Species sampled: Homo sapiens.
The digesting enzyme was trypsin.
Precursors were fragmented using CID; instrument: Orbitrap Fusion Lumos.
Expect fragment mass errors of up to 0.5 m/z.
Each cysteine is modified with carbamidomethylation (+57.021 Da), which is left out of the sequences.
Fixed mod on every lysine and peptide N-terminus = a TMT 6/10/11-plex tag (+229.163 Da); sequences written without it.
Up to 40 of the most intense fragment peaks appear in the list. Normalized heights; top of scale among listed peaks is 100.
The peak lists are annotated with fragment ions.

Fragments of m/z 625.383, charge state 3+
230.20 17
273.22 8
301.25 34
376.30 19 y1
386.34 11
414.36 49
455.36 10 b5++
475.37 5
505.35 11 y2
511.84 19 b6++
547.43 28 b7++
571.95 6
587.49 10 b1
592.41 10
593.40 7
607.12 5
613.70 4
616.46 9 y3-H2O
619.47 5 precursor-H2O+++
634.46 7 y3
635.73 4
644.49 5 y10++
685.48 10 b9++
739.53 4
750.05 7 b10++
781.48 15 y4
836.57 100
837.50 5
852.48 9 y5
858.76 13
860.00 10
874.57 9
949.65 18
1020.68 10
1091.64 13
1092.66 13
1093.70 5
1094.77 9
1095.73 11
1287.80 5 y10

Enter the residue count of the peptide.
11 residues.

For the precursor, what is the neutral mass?
The expression (m/z − 1.00728) × 3 evaluates to 1873.127 Da.

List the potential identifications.
- KPGPALAFEEK - 99%

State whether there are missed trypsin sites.
There are none.

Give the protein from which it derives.
Ataxin-7-like protein 2 (ATXN7L2, Q5T6C5), residues 703 to 713.

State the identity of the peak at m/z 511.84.
mz=511.84; ion=b6++; description=the first 6 residues (KPGPAL), charge 2+

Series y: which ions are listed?
y1, y2, y3, y4, y5 and y10.